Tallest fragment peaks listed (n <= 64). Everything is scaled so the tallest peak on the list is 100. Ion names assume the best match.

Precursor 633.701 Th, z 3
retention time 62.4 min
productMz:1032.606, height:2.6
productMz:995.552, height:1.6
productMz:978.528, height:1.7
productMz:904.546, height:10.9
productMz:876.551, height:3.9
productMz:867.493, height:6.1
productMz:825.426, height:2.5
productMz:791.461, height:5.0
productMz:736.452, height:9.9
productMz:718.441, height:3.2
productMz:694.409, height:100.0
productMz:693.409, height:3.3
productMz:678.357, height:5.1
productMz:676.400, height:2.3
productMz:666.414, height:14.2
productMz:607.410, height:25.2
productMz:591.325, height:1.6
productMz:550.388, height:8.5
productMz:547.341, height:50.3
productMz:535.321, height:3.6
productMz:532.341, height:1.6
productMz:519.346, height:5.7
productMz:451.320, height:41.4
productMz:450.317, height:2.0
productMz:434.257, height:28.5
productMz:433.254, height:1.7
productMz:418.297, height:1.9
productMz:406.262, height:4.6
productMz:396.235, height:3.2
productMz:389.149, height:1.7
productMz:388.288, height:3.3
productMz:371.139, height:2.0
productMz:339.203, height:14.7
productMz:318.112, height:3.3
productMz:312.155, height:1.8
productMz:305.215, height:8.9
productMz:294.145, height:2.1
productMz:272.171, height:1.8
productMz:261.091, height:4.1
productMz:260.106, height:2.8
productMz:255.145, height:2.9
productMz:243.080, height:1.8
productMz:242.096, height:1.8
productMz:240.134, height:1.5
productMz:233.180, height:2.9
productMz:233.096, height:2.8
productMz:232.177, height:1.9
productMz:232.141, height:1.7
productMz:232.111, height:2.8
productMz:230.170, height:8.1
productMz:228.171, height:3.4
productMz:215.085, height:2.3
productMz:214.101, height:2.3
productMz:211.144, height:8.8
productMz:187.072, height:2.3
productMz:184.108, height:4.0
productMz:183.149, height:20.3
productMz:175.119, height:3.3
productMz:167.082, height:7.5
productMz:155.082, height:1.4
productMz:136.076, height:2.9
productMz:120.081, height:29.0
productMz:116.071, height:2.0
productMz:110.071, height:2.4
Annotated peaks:
120.081	immonium F
183.149	PI-CO internal
187.072	EG internal
211.144	PI internal
232.111	QM-CO internal
233.096	ME-CO internal
243.080	ME-H2O internal
260.106	QM internal
261.091	ME internal
305.215	whole tag
318.112	MEG internal
339.203	PIQ internal
371.139	QME-H2O internal
389.149	QME internal
406.262	a1
434.257	b1
451.320	y1
519.346	a2
547.341	b2
550.388	y2
607.410	y3
666.414	a3
676.400	b3-H2O
694.409	b3
718.441	y4-H2O
736.452	y4
791.461	b4
867.493	y5
876.551	a5
904.546	b5
978.528	y6-NH3
995.552	y6
1032.606	b6
ID: (+304.21)-ELFPIQMEGVK(+304.21) (almost certain)
Modified residues: a TMTpro tag on the N-terminus and a TMTpro tag on K11
Formula: C75[13C]14H145N15[15N]4O23S
Calculated mass: 1898.0833 Da
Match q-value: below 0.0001

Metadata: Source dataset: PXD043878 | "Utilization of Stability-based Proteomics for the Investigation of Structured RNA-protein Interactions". The sample under study is from Homo sapiens. Conditions of this sample: strain: LNCaP; material: nuclear lysate. Protein cleavage by trypsin. MS instrument: Orbitrap Exploris 480 | fragmentation: HCD.